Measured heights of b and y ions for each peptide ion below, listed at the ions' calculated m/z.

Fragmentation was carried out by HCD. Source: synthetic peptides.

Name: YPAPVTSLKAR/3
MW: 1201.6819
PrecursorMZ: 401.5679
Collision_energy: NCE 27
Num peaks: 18
175.119 2 y1+
246.156 3 y2+
261.123 6 b2+
287.687 1 y5++
332.160 2 b3+
338.211 4 y6++
374.251 6 y3+
387.745 4 y7++
436.272 100 y8++
471.790 34 y9++
487.335 4 y4+
520.317 24 y10++
528.282 1 b5+
574.367 9 y5+
675.415 23 y6+
774.483 8 y7+
871.536 14 y8+
942.573 1 y9+

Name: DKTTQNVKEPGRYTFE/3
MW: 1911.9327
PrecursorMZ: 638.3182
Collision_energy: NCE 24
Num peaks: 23
148.060 10 y1+
244.129 19 b2+
295.129 5 y2+
345.177 6 b3+
435.211 20 y7++
499.733 2 y8++
522.770 30 b9++
563.780 6 y9++
571.296 2 b10++
574.283 3 b5+
670.336 4 y11++
688.326 5 b6+
734.365 5 y12++
784.889 25 y13++
787.394 11 b7+
809.913 4 b14++
835.413 100 y14++
869.415 39 y7+
883.447 9 b15++
915.489 5 b8+
998.458 14 y8+
1044.532 3 b9+
1126.553 5 y9+

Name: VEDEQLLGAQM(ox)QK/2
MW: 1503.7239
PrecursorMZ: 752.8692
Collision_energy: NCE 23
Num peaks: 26
147.113 4 y1+
229.118 10 b2+
275.171 3 y2+
344.145 7 b3+
422.207 12 y3+
473.188 9 b4+
516.779 1 y9++
550.265 16 y4+
581.300 1 y10++
601.246 10 b5+
621.302 13 y5+
638.814 3 y11++
678.324 100 y6+
703.335 1 y12++
714.330 27 b6+
791.408 52 y7+
827.415 25 b7+
884.436 3 b8+
904.492 25 y8+
955.473 7 b9+
1032.551 10 y9+
1083.532 3 b10+
1161.593 3 y10+
1230.567 1 b11+
1276.620 10 y11+
1358.626 3 b12+

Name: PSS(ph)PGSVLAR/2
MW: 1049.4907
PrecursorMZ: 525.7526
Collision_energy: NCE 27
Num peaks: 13
175.119 5 y1+
185.092 14 b2+
246.156 5 y2+
350.211 15 y7++
352.090 49 b3+
359.240 7 y3+
458.309 7 y4+
506.165 2 b5+
545.341 20 y5+
602.362 14 y6+
699.415 100 y7+
866.413 9 y8+
953.445 16 y9+

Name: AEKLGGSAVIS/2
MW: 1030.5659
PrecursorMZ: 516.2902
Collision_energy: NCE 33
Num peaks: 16
106.050 14 y1+
201.087 7 b2+
219.134 93 y2+
318.202 1 y3+
329.182 5 b3+
357.693 13 b8++
407.227 5 b9++
442.266 11 b4+
463.769 2 b10++
499.287 6 b5+
556.309 6 b6+
643.341 9 b7+
714.378 66 b8+
813.446 100 b9+
831.493 5 y9+
926.531 3 b10+

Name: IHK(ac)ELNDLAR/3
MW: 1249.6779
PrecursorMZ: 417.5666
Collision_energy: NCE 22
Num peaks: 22
175.119 10 y1+
180.124 3 y3++
237.637 3 y4++
246.156 89 y2+
251.150 11 b2+
275.653 16 b4++
294.659 8 y5++
332.195 15 b5++
351.201 3 y6++
359.240 56 y3+
389.216 19 b6++
421.256 13 b3+
446.730 27 b7++
474.267 99 y4+
500.775 2 y8++
550.298 100 b4+
569.304 4 y9++
588.310 66 y5+
663.382 30 b5+
701.394 2 y6+
777.425 5 b6+
892.452 15 b7+

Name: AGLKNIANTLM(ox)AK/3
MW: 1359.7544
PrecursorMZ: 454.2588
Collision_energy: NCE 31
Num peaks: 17
129.066 22 b2+
147.113 38 y1+
218.150 31 y2+
242.150 25 b3+
242.648 17 b5++
290.162 6 y5++
365.185 86 y3+
478.269 82 y4+
484.288 100 b5+
560.313 8 y10++
579.317 77 y5+
597.372 74 b6+
668.409 28 b7+
693.360 100 y6+
764.397 67 y7+
782.452 7 b8+
877.481 20 y8+

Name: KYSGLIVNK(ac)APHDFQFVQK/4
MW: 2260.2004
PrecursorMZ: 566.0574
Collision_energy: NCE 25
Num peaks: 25
147.113 3 y1+
275.171 3 y2+
331.697 1 b6++
374.240 2 y3+
436.219 3 b4+
500.925 6 y12+++
521.308 8 y4+
523.306 3 b9++
524.764 6 y8++
533.947 14 y13+++
538.288 1 b14+++
549.303 64 b5+
573.291 11 y9++
608.809 14 y10++
662.387 71 b6+
693.862 24 y11++
750.883 100 y12++
761.456 5 b7+
796.435 3 y6+
800.418 60 y13++
856.960 3 y14++
911.462 2 y7+
1048.521 1 y8+
1145.574 13 y9+
1216.611 3 y10+

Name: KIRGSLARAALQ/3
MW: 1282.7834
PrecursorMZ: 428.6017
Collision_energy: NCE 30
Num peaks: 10
147.076 50 y1+
242.186 1 b2+
260.160 5 y2+
441.785 5 b8++
477.304 7 b9++
512.822 84 b10++
558.336 2 y5+
569.364 100 b11++
578.352 20 y11++
629.373 4 y6+

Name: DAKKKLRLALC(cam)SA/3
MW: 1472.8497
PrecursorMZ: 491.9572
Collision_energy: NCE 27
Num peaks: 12
177.087 47 y2+
187.071 1 b2+
315.166 1 b3+
337.118 7 y3+
443.261 2 b4+
477.316 1 b8++
512.835 10 b9++
569.377 55 b10++
580.353 1 y10++
644.400 3 y11++
649.392 100 b11++
692.908 56 b12++

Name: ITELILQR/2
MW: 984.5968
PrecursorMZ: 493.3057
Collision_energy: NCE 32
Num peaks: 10
175.119 31 y1+
215.139 25 b2+
303.178 12 y2+
344.182 16 b3+
416.262 40 y3+
457.266 5 b4+
529.346 49 y4+
642.430 59 y5+
771.472 100 y6+
872.520 76 y7+

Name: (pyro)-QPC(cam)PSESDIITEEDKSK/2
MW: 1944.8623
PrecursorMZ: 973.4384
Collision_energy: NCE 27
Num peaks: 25
147.113 7 y1+
234.145 19 y2+
362.240 16 y3+
369.123 89 b3+
466.175 8 b4+
477.267 18 y4+
553.208 25 b5+
606.309 27 y5+
682.250 31 b6+
735.352 31 y6+
769.282 11 b7+
789.381 100 y14++
836.400 89 y7+
869.396 35 y15++
884.309 25 b8+
949.484 64 y8+
997.393 22 b9+
1062.568 32 y9+
1110.477 6 b10+
1177.595 31 y10+
1264.627 74 y11+
1393.669 22 y12+
1480.701 15 y13+
1577.754 19 y14+
1737.785 5 y15+